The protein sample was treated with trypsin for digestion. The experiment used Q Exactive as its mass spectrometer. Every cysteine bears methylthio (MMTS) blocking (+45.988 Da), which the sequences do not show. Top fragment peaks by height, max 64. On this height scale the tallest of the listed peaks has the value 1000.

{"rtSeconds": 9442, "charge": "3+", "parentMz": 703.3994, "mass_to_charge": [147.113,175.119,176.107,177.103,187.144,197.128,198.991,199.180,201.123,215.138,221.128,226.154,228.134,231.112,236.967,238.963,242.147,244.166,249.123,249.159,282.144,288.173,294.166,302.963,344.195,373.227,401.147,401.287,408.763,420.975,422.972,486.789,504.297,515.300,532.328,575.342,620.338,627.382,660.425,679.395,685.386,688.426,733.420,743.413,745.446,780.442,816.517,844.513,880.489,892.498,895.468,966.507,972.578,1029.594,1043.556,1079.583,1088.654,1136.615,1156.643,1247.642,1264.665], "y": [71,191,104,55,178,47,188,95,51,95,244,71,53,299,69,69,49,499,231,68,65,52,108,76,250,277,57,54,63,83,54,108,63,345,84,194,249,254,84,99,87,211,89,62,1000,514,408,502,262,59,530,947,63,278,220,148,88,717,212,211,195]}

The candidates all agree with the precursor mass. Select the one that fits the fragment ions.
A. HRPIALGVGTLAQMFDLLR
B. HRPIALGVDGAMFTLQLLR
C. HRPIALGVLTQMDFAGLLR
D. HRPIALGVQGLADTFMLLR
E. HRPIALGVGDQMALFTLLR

Answer: D (HRPIALGVQGLADTFMLLR). Matched b and y ions by option: 11 for A, 11 for B, 11 for C, 22 for D and 11 for E.

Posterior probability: 0.99
Fragment ions:
| m/z | ion |
|---|---|
| 175.12 | y1 |
| 221.13 | TF-28 internal |
| 228.13 | VQ internal |
| 231.11 | TF-18 internal |
| 249.12 | TF internal |
| 288.17 | b5^2 |
| 294.17 | b2 |
| 373.23 | b7^2 |
| 401.29 | y3 |
| 486.79 | b9^2 |
| 504.30 | b4 |
| 515.30 | b10^2 |
| 532.33 | y4 |
| 575.34 | b5 |
| 660.43 | a6 |
| 679.40 | y5 |
| 688.43 | b6 |
| 745.45 | b7 |
| 780.44 | y6 |
| 816.52 | a8 |
| 844.51 | b8 |
| 895.47 | y7 |
| 966.51 | y8 |
| 972.58 | b9 |
| 1029.59 | b10 |
| 1079.58 | y9 |
| 1136.62 | y10 |
| 1247.64 | y11-17 |
| 1264.67 | y11 |